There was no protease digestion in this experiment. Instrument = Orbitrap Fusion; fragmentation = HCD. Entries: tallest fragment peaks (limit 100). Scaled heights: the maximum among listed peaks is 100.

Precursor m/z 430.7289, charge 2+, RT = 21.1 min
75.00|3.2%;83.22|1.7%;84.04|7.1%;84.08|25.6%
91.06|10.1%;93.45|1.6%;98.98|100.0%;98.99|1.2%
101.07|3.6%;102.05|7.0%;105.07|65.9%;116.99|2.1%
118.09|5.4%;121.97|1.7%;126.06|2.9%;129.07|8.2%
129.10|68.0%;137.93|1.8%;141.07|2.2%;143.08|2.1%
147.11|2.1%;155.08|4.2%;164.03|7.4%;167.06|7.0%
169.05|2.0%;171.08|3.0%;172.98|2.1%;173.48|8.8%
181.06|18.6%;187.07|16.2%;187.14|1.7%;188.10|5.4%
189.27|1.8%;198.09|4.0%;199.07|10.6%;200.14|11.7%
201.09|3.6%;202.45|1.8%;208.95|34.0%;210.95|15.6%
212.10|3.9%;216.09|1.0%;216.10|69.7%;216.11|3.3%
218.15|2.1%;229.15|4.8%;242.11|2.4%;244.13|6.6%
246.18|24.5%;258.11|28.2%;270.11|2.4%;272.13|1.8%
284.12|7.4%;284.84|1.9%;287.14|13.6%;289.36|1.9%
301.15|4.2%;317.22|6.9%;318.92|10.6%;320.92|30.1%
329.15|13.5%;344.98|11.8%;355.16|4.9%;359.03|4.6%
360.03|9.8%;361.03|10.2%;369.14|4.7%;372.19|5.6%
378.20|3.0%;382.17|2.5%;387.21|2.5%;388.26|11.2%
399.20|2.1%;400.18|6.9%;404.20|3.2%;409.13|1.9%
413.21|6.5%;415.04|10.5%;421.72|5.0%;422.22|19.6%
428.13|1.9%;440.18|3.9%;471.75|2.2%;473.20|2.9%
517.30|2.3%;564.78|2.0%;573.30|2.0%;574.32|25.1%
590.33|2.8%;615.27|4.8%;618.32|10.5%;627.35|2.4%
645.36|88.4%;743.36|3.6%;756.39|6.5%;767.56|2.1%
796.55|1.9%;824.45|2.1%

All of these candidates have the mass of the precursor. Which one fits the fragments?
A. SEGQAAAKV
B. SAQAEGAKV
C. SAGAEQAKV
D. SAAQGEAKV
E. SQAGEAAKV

Answer: E

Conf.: firm
Matched peaks:
- 84.04: immonium E-H2O
- 84.08: immonium K-NH3
- 101.07: immonium Q
- 102.05: immonium E
- 118.09: y1
- 188.10: a2
- 198.09: b2-H2O
- 199.07: b2-NH3
- 216.10: b2
- 229.15: y2-NH3
- 246.18: y2
- 258.11: int(AGE)
- 270.11: b3-NH3
- 272.13: int(EAA)
- 287.14: b3
- 317.22: y3
- 329.15: int(AGEA)
- 372.19: b8 2+
- 378.20: y8-H2O 2+
- 387.21: y8 2+
- 388.26: y4
- 421.72: parent-H2O 2+
- 422.22: parent-NH3 2+
- 473.20: b5
- 517.30: y5
- 574.32: y6
- 615.27: b7
- 627.35: y7-H2O
- 645.36: y7
- 743.36: b8
- 756.39: y8-NH3